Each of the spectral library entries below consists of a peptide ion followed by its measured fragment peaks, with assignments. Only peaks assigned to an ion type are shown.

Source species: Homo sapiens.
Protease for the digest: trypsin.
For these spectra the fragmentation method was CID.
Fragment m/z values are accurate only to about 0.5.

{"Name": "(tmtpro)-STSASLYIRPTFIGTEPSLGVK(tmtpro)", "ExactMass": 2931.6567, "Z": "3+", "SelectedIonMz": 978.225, "data": [[451.3,525,"y1"],[607.5,322,"y3"],[871.5,171,"b13 2+"],[903.4,211,"y14 2+"],[904.6,910,"y6"],[905.6,472,"y6 isotope"],[950.5,181,"b15 2+"],[960.5,685,"y15 2+"],[1015.5,999,"b16 2+"],[1107.6,211,"b18 2+"],[1142.1,155,"y18 2+"],[1164.1,290,"b19 2+"],[1191.7,174,"y9"],[1192.6,409,"b20 2+"],[1242.2,419,"b21 2+"],[1271.6,169,"y21 2+"],[1380.8,257,"b10"]]}
Posterior probability: 99%

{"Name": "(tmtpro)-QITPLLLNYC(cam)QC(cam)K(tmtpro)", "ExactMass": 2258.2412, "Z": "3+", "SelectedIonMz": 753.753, "data": [[450.2,210,"y4 2+"],[451.3,726,"y1"],[452.2,110,"y1 isotope"],[485.7,478,"b6 2+"],[531.7,216,"y5 2+"],[542.3,367,"b7 2+"],[546.3,78,"b2"],[588.7,358,"y6 2+"],[599.7,75,"b8 2+"],[611.3,884,"y2"],[612.4,225,"y2 isotope"],[645.3,113,"y7 2+"],[647.4,572,"b3"],[648.3,167,"b3 isotope"],[680.8,999,"b9 2+"],[739.4,785,"y3"],[740.3,151,"y3 isotope"],[806.9,127,"y10 2+"],[857.5,404,"b5 or y11 2+"],[899.4,688,"y4"],[900.4,221,"y4 isotope"],[904.9,425,"b12 2+"],[970.6,423,"b6"],[971.6,119,"b6 isotope"],[1062.5,258,"y5"],[1083.7,455,"b7"],[1084.6,178,"b7 isotope"],[1159.5,103,"y6-NH3"],[1176.5,242,"y6"],[1177.5,80,"y6 isotope"],[1197.8,185,"b8"],[1198.7,141,"b8 isotope"],[1360.8,170,"b9"],[1361.7,79,"b9 isotope"]]}
Posterior probability: 99%

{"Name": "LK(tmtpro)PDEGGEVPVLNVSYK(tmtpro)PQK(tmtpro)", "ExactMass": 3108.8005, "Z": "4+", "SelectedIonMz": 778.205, "data": [[451.3,62,"y1"],[565.8,111,"b8 2+"],[615.3,488,"b9 2+ or a3"],[676.4,450,"y3"],[677.4,158,"y3 isotope"],[679.9,170,"y6 2+"],[713.3,72,"b11 2+"],[758.5,151,"b4"],[769.9,166,"b12 2+"],[812.4,109,"b17 3+"],[843.0,84,"y9 2+"],[876.5,59,"b14 2+"],[941.5,999,"y11 2+"],[1229.6,110,"b9"],[1230.6,89,"b9 isotope"]]}
Posterior probability: 99%

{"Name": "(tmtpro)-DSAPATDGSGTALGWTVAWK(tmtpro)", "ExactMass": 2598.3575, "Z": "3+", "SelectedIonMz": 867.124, "data": [[451.3,564,"y1"],[452.3,103,"y1 isotope"],[578.3,343,"b3"],[579.3,89,"b3 isotope"],[637.4,999,"y2"],[638.4,367,"y2 isotope"],[659.2,134,"b12-H2O 2+"],[708.4,566,"y3"],[709.4,228,"y3 isotope"],[725.3,82,"b13 2+"],[746.4,111,"b5"],[753.3,119,"b14 2+"],[807.5,205,"y4"],[808.4,110,"y4 isotope"],[819.5,85,"y13 2+"],[846.9,191,"b15 2+"],[847.4,205,"b6"],[848.5,64,"b6 isotope"],[887.8,57,"b16-H2O 2+"],[897.4,116,"b16 2+"],[908.5,187,"y5"],[909.5,91,"y5 isotope"],[937.4,396,"b17-H2O 2+"],[946.9,66,"b17 2+"],[972.9,123,"b18-H2O 2+"],[982.4,577,"b18 2+"],[1075.4,319,"b19 2+"],[1077.5,57,"y6-NH3"],[1094.6,61,"y6"],[1151.6,99,"y7"],[1152.6,67,"y7 isotope"],[1448.7,101,"b13"],[1449.6,76,"b13 isotope"]]}
Posterior probability: 99%